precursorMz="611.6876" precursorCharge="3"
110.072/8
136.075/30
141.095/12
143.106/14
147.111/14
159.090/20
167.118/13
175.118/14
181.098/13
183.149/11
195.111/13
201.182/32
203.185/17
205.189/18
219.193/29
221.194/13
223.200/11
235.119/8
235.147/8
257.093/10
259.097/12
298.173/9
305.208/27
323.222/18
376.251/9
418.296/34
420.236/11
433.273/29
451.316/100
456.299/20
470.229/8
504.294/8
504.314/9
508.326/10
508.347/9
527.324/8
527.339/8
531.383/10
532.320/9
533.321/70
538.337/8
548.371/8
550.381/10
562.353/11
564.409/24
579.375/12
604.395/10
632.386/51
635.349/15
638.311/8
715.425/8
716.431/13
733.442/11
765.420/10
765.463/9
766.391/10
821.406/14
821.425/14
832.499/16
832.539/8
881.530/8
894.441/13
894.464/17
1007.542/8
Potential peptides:
1. (+304.21)-QAMMQLYVLK(+304.21), 99%
Modifications: an iTRAQ 8-plex tag on the N-terminus and an iTRAQ 8-plex tag on K10; Error: -5.7 ppm; Share of listed intensity explained: 23%; Backbone bonds with an ion: 8 of 9; Species: Felis catus
Explained peaks:
| m/z | ion |
|---|---|
| 451.316 | y1 |
| 564.409 | y2 |
| 433.273 | b1 |
| 504.314 | b2 |
| 635.349 | b3 |
| 766.391 | b4 |
| 894.441 | b5 |
| 1007.542 | b6 |
| 136.075 | imm Y |

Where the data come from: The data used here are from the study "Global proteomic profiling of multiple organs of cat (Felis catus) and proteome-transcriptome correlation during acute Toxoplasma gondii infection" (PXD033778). Biological source: Felis catus. The sample: time: 7 days post-infection. Digestion of the proteins employed trypsin. The instrument in this experiment was TripleTOF 5600.